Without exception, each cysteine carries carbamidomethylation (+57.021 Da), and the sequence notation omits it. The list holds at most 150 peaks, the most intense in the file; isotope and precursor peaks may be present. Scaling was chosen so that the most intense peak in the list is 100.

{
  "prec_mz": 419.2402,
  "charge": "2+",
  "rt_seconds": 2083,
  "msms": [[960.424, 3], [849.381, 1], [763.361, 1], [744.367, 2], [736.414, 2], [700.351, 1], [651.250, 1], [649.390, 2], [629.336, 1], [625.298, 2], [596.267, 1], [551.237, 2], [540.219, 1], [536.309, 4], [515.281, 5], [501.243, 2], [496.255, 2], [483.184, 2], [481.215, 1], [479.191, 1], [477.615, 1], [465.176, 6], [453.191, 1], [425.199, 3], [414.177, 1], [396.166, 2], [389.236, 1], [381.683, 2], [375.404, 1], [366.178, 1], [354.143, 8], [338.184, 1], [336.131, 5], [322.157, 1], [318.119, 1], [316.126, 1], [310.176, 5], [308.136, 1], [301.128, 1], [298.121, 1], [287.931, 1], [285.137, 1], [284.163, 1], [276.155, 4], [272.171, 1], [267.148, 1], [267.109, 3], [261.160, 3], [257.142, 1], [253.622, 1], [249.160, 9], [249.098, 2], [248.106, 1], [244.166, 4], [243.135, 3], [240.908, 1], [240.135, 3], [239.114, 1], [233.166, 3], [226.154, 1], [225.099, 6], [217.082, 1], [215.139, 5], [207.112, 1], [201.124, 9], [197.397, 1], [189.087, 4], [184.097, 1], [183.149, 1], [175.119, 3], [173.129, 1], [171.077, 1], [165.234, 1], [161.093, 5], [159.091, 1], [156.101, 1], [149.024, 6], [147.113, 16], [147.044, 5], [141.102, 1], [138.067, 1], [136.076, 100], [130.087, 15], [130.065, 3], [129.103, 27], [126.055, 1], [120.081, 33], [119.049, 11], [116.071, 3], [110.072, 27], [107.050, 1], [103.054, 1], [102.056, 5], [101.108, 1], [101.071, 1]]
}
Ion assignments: y1 (147.113), y2 (276.155), y3 (389.236), y4 (536.309), y5 (649.390), y6 (736.414), b2 (189.087), y1-H2O (129.103), y1-NH3 (130.087), b2-H2O (171.077), b3-H2O (284.163), a2 (161.093), imm K (101.108), imm E (102.056), imm F (120.081)
First choice: TSLFIEK, 99%
Modifications: none | Theoretical neutral mass: 836.4644 Da | Mass error: +1.8 ppm | Explained intensity: 29% | Order taken from the database: none

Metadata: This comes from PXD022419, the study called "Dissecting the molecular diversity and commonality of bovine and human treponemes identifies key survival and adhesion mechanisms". Sample conditions: organism: Treponema pedis; material: cell pellet. Proteolysis: trypsin. The experiment used Q Exactive as its mass spectrometer.